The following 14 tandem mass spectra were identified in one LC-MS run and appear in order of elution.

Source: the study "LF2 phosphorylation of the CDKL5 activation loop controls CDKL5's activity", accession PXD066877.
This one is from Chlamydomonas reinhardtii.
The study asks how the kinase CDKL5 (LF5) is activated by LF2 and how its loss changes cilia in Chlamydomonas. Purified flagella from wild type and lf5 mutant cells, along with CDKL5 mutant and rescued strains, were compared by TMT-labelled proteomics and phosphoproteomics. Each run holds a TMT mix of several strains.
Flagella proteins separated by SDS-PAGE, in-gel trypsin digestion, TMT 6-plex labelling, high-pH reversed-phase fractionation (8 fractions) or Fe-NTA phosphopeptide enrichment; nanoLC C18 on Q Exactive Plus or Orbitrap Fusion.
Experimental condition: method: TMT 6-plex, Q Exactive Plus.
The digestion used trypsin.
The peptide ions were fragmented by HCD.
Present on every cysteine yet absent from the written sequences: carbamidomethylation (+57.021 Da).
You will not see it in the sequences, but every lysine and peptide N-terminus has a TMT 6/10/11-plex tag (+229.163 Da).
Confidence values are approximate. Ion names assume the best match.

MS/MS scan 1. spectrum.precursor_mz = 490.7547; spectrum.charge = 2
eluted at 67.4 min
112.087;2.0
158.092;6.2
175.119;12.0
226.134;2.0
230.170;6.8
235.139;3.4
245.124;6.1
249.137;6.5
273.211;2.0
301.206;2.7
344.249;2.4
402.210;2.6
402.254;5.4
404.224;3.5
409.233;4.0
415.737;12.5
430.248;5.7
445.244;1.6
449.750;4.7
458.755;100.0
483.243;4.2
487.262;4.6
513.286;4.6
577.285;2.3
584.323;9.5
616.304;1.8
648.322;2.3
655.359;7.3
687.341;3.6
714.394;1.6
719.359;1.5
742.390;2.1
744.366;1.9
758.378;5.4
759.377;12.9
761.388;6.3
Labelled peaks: imm R-17 at 112.09 | y1-17 at 158.09 | y1 at 175.12 | intact tag at 230.17 | y2-17 at 245.12 | a1 at 273.21 | b1 at 301.21 | a2 at 402.25 | y4 at 404.22 | b2 at 430.25 | precursor-64^2 at 458.76 | y5-64 at 487.26 | b3-64 at 513.29 | b3 at 577.29 | b4-64 at 584.32 | y6-64 at 616.30 | b4 at 648.32 | b5-64 at 655.36 | b5 at 719.36 | b6-64 at 742.39
First choice: AEM(ox)AASR - 99%
Modified residues: oxidation on M3

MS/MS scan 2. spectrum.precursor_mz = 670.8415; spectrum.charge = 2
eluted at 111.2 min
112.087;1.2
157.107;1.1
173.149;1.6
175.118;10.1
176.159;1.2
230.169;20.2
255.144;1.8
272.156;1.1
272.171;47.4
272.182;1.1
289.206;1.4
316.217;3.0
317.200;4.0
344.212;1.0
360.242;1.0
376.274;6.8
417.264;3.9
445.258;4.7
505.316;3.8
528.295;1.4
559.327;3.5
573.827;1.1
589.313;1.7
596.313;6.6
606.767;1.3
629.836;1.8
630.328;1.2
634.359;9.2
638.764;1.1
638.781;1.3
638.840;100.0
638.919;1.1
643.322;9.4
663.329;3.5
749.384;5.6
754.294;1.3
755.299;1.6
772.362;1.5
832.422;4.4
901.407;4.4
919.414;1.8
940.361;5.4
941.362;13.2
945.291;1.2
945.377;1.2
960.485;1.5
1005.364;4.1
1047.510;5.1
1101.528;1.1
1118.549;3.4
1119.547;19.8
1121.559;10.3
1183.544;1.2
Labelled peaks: intact tag at 230.17 | a1 at 289.21 | b1 at 317.20 | y1 at 376.27 | a2 at 417.26 | b2 at 445.26 | y2 at 505.32 | b3-64 at 528.30 | y3 at 634.36 | precursor-64^2 at 638.84 | b4-64 at 643.32 | y4 at 749.38 | b5-64 at 772.36 | y5-64 at 832.42 | b6-64 at 901.41 | y6-64 at 960.49
First choice: SQM(ox)DEEK - 90%
Modified residues: oxidation on M3

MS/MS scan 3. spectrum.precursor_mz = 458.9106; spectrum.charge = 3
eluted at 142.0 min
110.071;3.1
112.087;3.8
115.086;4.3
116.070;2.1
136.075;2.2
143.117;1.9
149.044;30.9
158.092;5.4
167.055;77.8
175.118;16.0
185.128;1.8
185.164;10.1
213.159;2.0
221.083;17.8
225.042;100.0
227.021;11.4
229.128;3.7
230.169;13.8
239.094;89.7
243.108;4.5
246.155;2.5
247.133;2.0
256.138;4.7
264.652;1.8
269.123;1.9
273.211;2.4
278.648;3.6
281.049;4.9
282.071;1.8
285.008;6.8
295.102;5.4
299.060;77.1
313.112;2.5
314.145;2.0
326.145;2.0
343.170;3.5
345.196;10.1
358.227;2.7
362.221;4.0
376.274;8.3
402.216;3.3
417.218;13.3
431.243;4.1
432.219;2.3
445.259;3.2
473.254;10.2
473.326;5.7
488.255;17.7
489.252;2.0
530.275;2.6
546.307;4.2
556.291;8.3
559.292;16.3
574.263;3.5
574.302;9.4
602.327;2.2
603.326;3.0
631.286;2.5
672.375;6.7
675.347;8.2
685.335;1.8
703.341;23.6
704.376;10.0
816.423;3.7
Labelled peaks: imm R-17 at 112.09 | y1-17 at 158.09 | y1 at 175.12 | y2-17 at 229.13 | intact tag at 230.17 | internal AGN at 243.11 | y2 at 246.16 | internal AAGN at 314.15 | y3-17 at 343.17 | b1 at 345.20 | y4 at 417.22 | a2 at 445.26 | b2 at 473.25 | y5 at 488.26 | a3 at 546.31 | b3-18 at 556.29 | y6 at 559.29 | b3 at 574.30 | y7 at 672.38 | a4 at 675.35 | b4-18 at 685.34 | b4 at 703.34 | b5 at 816.42
First choice: DQTELAAGNAR - 99%
Modified residues: only the fixed ones

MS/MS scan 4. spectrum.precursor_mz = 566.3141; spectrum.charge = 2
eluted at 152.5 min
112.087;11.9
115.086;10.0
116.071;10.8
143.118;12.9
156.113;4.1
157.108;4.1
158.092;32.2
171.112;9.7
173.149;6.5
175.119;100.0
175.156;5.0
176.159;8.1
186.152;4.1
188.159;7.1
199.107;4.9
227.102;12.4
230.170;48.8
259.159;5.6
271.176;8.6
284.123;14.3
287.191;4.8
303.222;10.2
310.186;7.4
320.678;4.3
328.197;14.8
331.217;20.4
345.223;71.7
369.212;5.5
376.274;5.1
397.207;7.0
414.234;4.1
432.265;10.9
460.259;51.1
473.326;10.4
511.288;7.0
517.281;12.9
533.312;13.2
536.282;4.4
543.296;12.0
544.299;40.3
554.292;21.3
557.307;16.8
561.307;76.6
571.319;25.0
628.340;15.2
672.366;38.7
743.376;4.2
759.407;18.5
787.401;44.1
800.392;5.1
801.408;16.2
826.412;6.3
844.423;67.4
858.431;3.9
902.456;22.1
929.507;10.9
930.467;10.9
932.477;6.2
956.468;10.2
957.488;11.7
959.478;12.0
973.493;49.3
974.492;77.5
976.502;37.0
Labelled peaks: imm R-17 at 112.09 | internal GL-28 at 143.12 | y1-18 at 157.11 | y1-17 at 158.09 | internal GL at 171.11 | y1 at 175.12 | internal TP at 199.11 | internal PE at 227.10 | intact tag at 230.17 | y2-17 at 271.18 | internal PEG at 284.12 | a1 at 303.22 | y3-17 at 328.20 | b1 at 331.22 | y3 at 345.22 | internal PEGL at 397.21 | a2 at 432.27 | b2 at 460.26 | a3 at 533.31 | b3-18 at 543.30 | y5-17 at 554.29 | precursor-18^2 at 557.31 | b3 at 561.31 | y5 at 571.32 | y6 at 672.37 | a5 at 759.41 | b5 at 787.40 | y7 at 801.41 | b6-18 at 826.41 | b6 at 844.42
First choice: TETPEGLR - 99%
Modified residues: only the fixed ones

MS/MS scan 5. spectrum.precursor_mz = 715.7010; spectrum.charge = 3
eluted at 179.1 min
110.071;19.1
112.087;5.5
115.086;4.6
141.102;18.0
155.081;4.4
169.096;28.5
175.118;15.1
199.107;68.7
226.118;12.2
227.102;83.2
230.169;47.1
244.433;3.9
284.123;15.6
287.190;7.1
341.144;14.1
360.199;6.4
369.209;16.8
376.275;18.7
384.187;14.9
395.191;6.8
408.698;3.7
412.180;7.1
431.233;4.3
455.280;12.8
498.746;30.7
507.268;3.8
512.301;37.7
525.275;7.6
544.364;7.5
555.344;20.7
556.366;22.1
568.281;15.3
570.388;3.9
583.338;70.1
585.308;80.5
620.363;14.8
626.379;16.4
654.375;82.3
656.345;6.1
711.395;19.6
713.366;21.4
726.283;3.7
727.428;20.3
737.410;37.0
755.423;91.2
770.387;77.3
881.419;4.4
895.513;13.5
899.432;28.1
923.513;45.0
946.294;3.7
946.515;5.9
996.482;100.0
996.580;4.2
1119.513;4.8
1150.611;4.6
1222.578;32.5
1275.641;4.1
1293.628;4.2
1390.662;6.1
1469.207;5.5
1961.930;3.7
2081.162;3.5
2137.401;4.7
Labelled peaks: imm R-17 at 112.09 | internal PA-28 at 141.10 | internal PG at 155.08 | internal PA at 169.10 | y1 at 175.12 | internal TP at 199.11 | internal PAG at 226.12 | internal PE at 227.10 | intact tag at 230.17 | internal PEG at 284.12 | b1 at 287.19 | internal PEGG at 341.14 | y4 at 360.20 | internal PAPE at 395.19 | internal PEGGA at 412.18 | y5 at 431.23 | b3 at 455.28 | y12^2 at 498.75 | b4 at 512.30 | a5 at 555.34 | y7-17 at 568.28 | b5 at 583.34 | y7 at 585.31 | a6 at 626.38 | b6 at 654.38 | y8 at 656.35 | y9 at 713.37 | a7 at 727.43 | b7-18 at 737.41 | b7 at 755.42 | y10 at 770.39 | y21^2 at 881.42 | a9 at 895.51 | y11 at 899.43 | b9 at 923.51 | y12 at 996.48 | y14 at 1222.58 | y16 at 1390.66
First choice: GPAGAATPAPEPEGGAPGAAGGR - 99%
Modified residues: only the fixed ones

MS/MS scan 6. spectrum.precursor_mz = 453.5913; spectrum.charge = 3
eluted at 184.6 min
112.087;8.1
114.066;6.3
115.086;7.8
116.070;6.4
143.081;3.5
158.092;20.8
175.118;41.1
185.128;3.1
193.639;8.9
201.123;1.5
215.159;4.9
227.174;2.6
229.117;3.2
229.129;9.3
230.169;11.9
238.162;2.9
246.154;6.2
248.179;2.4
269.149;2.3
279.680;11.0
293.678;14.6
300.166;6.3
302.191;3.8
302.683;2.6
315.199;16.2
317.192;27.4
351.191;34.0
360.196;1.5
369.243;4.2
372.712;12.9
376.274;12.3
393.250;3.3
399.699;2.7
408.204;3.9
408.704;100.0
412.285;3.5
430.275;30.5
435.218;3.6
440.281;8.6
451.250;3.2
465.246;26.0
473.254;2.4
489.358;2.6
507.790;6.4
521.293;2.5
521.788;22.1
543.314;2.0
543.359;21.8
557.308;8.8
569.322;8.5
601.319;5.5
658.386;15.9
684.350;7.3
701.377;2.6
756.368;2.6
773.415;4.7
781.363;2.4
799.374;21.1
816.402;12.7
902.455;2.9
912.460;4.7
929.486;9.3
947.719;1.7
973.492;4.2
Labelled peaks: imm R-17 at 112.09 | internal AA-28 at 115.09 | internal AA at 143.08 | y1-17 at 158.09 | y1 at 175.12 | internal LA at 185.13 | b1^2 at 193.64 | internal DL-28 at 201.12 | internal LL at 227.17 | internal DL at 229.12 | y2-17 at 229.13 | intact tag at 230.17 | y2 at 246.15 | b3^2 at 293.68 | y3-17 at 300.17 | y3 at 317.19 | b4^2 at 351.19 | b5-18^2 at 399.70 | b5^2 at 408.70 | y4 at 430.28 | b2-17 at 440.28 | b6^2 at 465.25 | b7^2 at 521.79 | y5 at 543.36 | b8^2 at 557.31 | b3-17 at 569.32 | y6 at 658.39 | b4-17 at 684.35 | b4 at 701.38 | y7 at 773.42 | b5-17 at 799.37 | b5 at 816.40 | y8 at 902.46 | b6-17 at 912.46 | b6 at 929.49 | y9 at 973.49
First choice: RAEDDLLAAR - 99%
Modified residues: only the fixed ones

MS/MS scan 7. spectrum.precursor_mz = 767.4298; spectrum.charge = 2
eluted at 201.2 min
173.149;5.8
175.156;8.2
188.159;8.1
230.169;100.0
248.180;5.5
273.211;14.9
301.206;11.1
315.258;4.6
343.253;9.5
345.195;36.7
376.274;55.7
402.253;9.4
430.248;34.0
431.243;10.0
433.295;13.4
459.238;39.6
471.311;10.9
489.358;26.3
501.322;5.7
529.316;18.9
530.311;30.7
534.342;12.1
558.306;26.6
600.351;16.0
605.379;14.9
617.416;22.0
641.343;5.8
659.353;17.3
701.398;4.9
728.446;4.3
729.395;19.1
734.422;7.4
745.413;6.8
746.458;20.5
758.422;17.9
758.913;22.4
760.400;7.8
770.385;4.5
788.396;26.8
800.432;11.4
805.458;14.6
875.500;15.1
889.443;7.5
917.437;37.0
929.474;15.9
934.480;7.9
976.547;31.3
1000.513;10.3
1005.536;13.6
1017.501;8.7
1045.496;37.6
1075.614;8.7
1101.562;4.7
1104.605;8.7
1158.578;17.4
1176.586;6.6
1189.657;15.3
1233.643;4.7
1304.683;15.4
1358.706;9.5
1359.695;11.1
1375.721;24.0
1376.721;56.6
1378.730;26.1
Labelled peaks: intact tag at 230.17 | a1 at 273.21 | b1 at 301.21 | y1 at 376.27 | a2 at 402.25 | b2 at 430.25 | y2 at 433.30 | y7-17^2 at 459.24 | a3 at 501.32 | b3 at 529.32 | y3 at 534.34 | b4 at 600.35 | y4 at 605.38 | a5 at 701.40 | b5 at 729.40 | y5 at 734.42 | precursor-18^2 at 758.42 | precursor-17^2 at 758.91 | b6 at 800.43 | y6 at 805.46 | b7 at 929.47 | b8 at 1000.51 | y8 at 1005.54 | b9 at 1101.56 | y9 at 1104.61 | b10 at 1158.58 | y10 at 1233.64
First choice: AEVAEAEATGK - 99%
Modified residues: only the fixed ones
Likely co-fragmented peptide: DNVTEEQLK, charge 2, m/z 767.43; its peaks: y2 at 489.36 | b3 at 558.31 | y3 at 617.42 | b4 at 659.35 | y4 at 746.46 | b5 at 788.40 | y5 at 875.50 | b6 at 917.44 | y6 at 976.55 | b7 at 1045.50 | y7 at 1075.61 | y8 at 1189.66

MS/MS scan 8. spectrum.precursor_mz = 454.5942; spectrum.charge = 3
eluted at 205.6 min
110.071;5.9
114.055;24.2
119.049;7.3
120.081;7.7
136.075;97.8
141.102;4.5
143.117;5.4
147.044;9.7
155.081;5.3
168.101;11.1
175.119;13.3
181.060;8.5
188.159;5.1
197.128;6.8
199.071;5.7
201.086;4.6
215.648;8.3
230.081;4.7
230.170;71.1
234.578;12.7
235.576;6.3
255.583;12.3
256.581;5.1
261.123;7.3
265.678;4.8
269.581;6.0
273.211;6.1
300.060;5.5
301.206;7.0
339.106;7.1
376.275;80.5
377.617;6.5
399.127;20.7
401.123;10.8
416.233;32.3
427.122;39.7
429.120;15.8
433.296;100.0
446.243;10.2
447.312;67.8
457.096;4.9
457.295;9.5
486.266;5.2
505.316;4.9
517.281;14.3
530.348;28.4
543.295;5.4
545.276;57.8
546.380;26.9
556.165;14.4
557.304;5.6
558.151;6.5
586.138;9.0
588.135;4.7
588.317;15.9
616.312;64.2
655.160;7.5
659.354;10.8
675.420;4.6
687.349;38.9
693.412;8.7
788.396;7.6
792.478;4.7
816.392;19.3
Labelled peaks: intact tag at 230.17 | a1 at 273.21 | b1 at 301.21 | y1 at 376.28 | b2 at 416.23 | y2 at 433.30 | a3 at 517.28 | b3 at 545.28 | y3 at 546.38 | a4 at 588.32 | b4 at 616.31 | a5 at 659.35 | y4 at 675.42 | b5 at 687.35 | a6 at 788.40 | b6 at 816.39
First choice: ADEAAELGK - 99%
Modified residues: only the fixed ones

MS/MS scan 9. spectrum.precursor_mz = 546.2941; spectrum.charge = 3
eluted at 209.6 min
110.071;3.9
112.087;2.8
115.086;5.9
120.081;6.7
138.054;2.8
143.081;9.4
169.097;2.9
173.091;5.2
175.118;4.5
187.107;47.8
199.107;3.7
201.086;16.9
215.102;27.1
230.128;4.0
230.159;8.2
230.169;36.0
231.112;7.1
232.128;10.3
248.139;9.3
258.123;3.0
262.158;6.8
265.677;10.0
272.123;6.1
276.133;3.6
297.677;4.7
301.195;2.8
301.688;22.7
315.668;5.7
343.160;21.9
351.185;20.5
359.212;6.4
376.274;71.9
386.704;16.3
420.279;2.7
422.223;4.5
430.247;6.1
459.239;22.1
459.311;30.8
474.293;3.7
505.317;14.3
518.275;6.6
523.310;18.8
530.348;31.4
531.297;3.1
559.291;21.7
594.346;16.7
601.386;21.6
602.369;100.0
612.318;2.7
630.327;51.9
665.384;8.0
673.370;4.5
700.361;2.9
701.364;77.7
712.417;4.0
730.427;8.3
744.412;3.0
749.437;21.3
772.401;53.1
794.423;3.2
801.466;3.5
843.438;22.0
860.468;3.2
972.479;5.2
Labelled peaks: y2-64^2 at 230.16 | intact tag at 230.17 | y2^2 at 262.16 | y3-64^2 at 265.68 | internal AEA at 272.12 | y3^2 at 297.68 | internal AEAA at 343.16 | b1 at 359.21 | y1 at 376.27 | b2 at 430.25 | y2-64 at 459.31 | y2 at 523.31 | y3-64 at 530.35 | a3 at 531.30 | b3 at 559.29 | y3 at 594.35 | y4-64 at 601.39 | b4-18 at 612.32 | b4 at 630.33 | y4 at 665.38 | a5 at 673.37 | b5 at 701.36 | y5-64 at 730.43 | b6 at 772.40 | y5 at 794.42 | y6-64 at 801.47 | b7 at 843.44 | b8 at 972.48
First choice: EAEAAAAEAAM(ox)K - 99%
Modified residues: oxidation on M11

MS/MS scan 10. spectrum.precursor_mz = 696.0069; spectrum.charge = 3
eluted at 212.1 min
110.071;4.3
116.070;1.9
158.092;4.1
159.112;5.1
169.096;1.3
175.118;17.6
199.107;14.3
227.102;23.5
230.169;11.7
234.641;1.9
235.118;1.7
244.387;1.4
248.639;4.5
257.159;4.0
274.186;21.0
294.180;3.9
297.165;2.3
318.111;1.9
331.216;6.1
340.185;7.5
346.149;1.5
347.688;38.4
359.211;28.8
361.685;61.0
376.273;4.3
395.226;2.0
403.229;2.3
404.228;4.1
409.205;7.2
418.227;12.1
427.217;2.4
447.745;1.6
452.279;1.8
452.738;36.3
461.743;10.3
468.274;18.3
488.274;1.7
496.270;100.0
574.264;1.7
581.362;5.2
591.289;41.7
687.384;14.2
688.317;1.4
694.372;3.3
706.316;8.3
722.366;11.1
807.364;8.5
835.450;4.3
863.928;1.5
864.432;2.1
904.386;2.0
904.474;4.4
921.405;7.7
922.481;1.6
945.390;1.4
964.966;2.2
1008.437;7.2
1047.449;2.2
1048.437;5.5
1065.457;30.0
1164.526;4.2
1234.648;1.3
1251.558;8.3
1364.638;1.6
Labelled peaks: imm H at 110.07 | y1-17 at 158.09 | y1 at 175.12 | internal PE-28 at 199.11 | internal PE at 227.10 | intact tag at 230.17 | internal HP at 235.12 | b2^2 at 248.64 | y2-17 at 257.16 | y2 at 274.19 | b3^2 at 297.17 | internal GME at 318.11 | a1 at 331.22 | internal PEL at 340.19 | b1 at 359.21 | b4^2 at 361.69 | y3 at 403.23 | b5^2 at 418.23 | internal PELS at 427.22 | b6-18^2 at 452.74 | b6^2 at 461.74 | a2 at 468.27 | b2 at 496.27 | y5-17 at 574.26 | y5 at 591.29 | a4 at 694.37 | y6 at 706.32 | b4 at 722.37 | y7 at 807.36 | b5 at 835.45 | y8-17 at 904.39 | b6-18 at 904.47 | y8 at 921.41 | b6 at 922.48 | y9 at 1008.44 | y10-18 at 1047.45 | y10-17 at 1048.44 | y10 at 1065.46 | y11 at 1164.53 | y12 at 1251.56 | y13 at 1364.64
First choice: EHPELSVGSNTDGMEVR - 99%
Modified residues: only the fixed ones

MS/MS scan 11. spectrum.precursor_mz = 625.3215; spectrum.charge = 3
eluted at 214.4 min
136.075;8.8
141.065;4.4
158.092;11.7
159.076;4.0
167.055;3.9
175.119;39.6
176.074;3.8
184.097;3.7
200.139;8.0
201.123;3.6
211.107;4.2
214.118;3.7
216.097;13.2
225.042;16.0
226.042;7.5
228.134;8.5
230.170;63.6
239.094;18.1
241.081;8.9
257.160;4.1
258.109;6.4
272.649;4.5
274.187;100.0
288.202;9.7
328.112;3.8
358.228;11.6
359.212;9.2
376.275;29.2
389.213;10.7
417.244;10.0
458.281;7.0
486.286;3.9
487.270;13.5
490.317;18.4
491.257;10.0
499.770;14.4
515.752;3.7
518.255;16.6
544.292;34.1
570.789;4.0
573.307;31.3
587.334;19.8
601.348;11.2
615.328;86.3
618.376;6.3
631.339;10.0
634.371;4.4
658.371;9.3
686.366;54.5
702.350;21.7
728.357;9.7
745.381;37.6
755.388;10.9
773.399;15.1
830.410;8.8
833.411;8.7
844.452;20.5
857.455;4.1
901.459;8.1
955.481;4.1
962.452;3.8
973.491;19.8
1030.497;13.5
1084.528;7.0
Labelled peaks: internal AS-18 at 141.07 | y1-17 at 158.09 | internal AS at 159.08 | y1 at 175.12 | internal NI-28 at 200.14 | internal VN at 214.12 | internal SQ at 216.10 | internal NI at 228.13 | intact tag at 230.17 | y2-17 at 257.16 | internal QE at 258.11 | y2 at 274.19 | b1 at 358.23 | y3 at 389.21 | b2 at 487.27 | y4 at 518.26 | b3 at 544.29 | a4 at 587.33 | b4 at 615.33 | y5 at 631.34 | a5 at 658.37 | b5 at 686.37 | y6-17 at 728.36 | y6 at 745.38 | b6-18 at 755.39 | b6 at 773.40 | y7 at 844.45 | b7 at 901.46 | y8-18 at 955.48 | y8 at 973.49 | b8 at 1030.50 | y9-17 at 1084.53
First choice: QEGAASQEVNIEDVR - 99%
Modified residues: only the fixed ones

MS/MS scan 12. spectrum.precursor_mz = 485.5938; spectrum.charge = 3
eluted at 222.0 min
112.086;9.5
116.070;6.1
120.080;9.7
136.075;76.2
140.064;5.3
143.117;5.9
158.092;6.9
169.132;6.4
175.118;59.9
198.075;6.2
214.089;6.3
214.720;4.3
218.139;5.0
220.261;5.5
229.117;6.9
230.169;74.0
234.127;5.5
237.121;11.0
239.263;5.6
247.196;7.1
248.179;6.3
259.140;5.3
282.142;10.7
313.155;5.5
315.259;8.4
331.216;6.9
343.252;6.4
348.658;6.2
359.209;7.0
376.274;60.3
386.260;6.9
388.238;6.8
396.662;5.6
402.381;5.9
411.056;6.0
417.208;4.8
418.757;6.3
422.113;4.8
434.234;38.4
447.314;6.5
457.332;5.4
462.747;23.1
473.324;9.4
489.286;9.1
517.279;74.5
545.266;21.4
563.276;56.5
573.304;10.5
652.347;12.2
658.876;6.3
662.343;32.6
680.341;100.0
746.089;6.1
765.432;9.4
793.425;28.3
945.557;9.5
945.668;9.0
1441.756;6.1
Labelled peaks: imm R-17 at 112.09 | imm Y at 136.08 | y1-17 at 158.09 | y1 at 175.12 | internal VE at 229.12 | intact tag at 230.17 | y2-17 at 259.14 | y5^2 at 282.14 | b1 at 331.22 | b2 at 388.24 | y4-17 at 417.21 | y4 at 434.23 | a3 at 489.29 | b3 at 517.28 | y5-18 at 545.27 | y5 at 563.28 | a4 at 652.35 | y6 at 662.34 | b4 at 680.34 | a5 at 765.43 | b5 at 793.43
First choice: TGEYLVEASTR - 99%
Modified residues: only the fixed ones

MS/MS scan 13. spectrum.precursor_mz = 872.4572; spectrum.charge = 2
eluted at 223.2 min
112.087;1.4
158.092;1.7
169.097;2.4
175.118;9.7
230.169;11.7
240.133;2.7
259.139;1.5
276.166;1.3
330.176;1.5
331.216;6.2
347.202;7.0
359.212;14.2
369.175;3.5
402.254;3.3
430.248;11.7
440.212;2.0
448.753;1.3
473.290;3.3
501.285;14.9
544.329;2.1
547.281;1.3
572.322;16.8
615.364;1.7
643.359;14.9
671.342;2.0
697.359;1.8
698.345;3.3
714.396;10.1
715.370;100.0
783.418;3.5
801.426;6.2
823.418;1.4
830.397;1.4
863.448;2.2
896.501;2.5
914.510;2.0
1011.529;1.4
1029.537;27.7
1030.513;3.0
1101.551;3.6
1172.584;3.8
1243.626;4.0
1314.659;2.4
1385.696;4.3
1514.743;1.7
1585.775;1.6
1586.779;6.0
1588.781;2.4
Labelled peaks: imm R-17 at 112.09 | y1-17 at 158.09 | internal PA at 169.10 | y1 at 175.12 | intact tag at 230.17 | internal PAA at 240.13 | y2-17 at 259.14 | y2 at 276.17 | y3-17 at 330.18 | a1 at 331.22 | y3 at 347.20 | b1 at 359.21 | internal PAAE at 369.18 | a2 at 402.25 | b2 at 430.25 | internal PAAEA at 440.21 | a3 at 473.29 | b3 at 501.29 | a4 at 544.33 | y5 at 547.28 | b4 at 572.32 | a5 at 615.36 | b5 at 643.36 | y7-18 at 697.36 | y7-17 at 698.35 | b6 at 714.40 | y7 at 715.37 | b7-18 at 783.42 | b7 at 801.43 | y8 at 830.40 | precursor-18^2 at 863.45 | b8-18 at 896.50 | b8 at 914.51 | b9-18 at 1011.53 | b9 at 1029.54 | y10 at 1030.51 | y11 at 1101.55 | y12 at 1172.58 | y13 at 1243.63 | y14 at 1314.66 | y15 at 1385.70
First choice: EAAAAASLDPAAEATR - 99%
Modified residues: only the fixed ones

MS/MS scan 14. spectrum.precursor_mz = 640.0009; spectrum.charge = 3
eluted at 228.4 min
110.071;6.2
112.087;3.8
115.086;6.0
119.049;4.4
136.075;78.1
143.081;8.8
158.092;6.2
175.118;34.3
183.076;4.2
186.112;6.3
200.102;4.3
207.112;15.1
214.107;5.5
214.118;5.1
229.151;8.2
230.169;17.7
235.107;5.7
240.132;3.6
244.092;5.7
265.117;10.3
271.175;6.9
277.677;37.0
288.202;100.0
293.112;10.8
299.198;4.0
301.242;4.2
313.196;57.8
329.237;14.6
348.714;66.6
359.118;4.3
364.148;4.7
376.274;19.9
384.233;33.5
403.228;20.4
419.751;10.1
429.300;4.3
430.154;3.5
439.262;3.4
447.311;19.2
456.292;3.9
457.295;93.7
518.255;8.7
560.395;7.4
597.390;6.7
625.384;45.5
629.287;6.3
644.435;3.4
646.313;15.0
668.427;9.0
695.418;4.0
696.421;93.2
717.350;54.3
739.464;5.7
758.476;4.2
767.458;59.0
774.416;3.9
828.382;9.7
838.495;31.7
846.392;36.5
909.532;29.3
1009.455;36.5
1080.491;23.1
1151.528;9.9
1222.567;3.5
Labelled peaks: imm R-17 at 112.09 | internal AA-28 at 115.09 | imm Y at 136.08 | internal AA at 143.08 | y1-17 at 158.09 | y1 at 175.12 | internal AQ at 200.10 | internal AY-28 at 207.11 | internal AAA at 214.12 | intact tag at 230.17 | internal AY at 235.11 | internal PAA at 240.13 | internal QD at 244.09 | internal YE-28 at 265.12 | y2-17 at 271.18 | y2 at 288.20 | internal YE at 293.11 | a1 at 301.24 | b1 at 329.24 | internal QDD at 359.12 | internal AYE at 364.15 | y3 at 403.23 | a2 at 429.30 | internal AQDD at 430.15 | b2 at 457.30 | y4 at 518.26 | a4 at 597.39 | b4 at 625.38 | y5-17 at 629.29 | y5 at 646.31 | a5 at 668.43 | b5 at 696.42 | y6 at 717.35 | a6 at 739.46 | b6 at 767.46 | y7-18 at 828.38 | b7 at 838.50 | y7 at 846.39 | b8 at 909.53 | y8 at 1009.46 | y9 at 1080.49 | y10 at 1151.53 | y11 at 1222.57
First choice: VQPAAAAAYEAQDDLR - 99%
Modified residues: only the fixed ones